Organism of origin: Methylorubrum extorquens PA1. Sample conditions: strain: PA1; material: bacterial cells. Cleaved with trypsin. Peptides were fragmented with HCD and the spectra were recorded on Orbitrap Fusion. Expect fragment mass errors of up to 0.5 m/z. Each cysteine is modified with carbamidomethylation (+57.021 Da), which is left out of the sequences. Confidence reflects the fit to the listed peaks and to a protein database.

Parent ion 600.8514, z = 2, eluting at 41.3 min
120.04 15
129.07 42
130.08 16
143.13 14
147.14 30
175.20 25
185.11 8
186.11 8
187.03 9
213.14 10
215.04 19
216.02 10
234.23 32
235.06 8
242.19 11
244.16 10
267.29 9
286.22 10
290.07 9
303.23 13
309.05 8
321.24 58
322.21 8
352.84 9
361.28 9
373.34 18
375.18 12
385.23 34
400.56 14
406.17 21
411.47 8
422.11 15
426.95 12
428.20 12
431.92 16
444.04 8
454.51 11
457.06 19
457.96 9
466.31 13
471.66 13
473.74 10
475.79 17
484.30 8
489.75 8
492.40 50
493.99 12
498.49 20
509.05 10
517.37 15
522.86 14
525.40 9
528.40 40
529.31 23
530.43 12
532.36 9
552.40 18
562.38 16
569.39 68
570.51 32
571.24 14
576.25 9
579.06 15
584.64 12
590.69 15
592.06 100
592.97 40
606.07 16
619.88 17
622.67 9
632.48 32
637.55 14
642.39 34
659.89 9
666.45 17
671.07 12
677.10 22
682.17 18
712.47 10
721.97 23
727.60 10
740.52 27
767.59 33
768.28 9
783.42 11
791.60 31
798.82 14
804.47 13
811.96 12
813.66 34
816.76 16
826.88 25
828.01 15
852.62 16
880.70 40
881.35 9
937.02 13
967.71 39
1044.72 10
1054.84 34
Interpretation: RIDLAPTLSSK, probability 99%
Calculated monoisotopic mass: 1199.6874 Da; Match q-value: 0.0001; Precursor neutral mass: 1199.688 Da; Residues the ladder does not order: I2-D3
Fragment ions:
147.14,y1+
234.23,y2+
321.24,y3+
632.48,y6+
816.76,y8+
1044.72,y10+
385.23,b3+
498.49,b4+
569.39,b5+
666.45,b6+
767.59,b7+
880.70,b8+
967.71,b9+
484.30,b9++
1054.84,b10+
552.40,b5-NH3+
242.19,a2+
129.07,a1+ or y1-H2O+
592.06,precursor-H2O++
570.51,b5+ M+1